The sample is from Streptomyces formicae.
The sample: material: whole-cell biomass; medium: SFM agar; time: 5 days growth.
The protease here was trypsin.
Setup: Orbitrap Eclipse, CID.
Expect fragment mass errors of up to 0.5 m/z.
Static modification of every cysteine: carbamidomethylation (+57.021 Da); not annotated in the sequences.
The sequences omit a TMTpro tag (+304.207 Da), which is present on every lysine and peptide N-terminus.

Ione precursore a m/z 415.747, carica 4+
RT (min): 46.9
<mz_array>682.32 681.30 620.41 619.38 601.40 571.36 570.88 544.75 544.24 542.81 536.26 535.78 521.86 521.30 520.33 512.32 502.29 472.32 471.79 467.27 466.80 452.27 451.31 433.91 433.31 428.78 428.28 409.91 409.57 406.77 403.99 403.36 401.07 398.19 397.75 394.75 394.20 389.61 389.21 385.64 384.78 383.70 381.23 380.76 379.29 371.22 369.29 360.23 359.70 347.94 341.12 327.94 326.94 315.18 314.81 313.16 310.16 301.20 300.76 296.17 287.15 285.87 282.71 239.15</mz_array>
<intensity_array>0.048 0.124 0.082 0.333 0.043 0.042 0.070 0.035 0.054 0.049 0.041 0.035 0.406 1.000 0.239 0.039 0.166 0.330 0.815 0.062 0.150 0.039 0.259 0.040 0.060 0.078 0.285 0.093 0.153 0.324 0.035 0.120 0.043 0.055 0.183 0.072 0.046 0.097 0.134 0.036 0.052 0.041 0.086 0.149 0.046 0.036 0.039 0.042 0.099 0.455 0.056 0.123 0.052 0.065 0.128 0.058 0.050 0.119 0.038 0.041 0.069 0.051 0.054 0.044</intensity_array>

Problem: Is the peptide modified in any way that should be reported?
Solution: No, none.

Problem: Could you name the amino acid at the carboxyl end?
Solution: Arginine (R).

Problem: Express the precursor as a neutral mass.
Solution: 1658.959 Da, which is the difference m/z − 1.00728 multiplied by 4.

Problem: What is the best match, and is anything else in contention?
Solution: AGSVVSPLHHPVR
ID confidence: fairly confident

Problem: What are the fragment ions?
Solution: 347.94 [y9³⁺]; 371.22 [y3]; 381.23 [y10³⁺]; 403.36 [b6²⁺]; 428.28 [y7²⁺]; 433.31 [b2]; 471.79 [y8²⁺]; 502.29 [b3-H2O]; 520.33 [b3]; 521.30 [y9²⁺]; 619.38 [b4]; 620.41 [b4 M+1]

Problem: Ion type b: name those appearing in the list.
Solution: b2, b3, b4 and b6.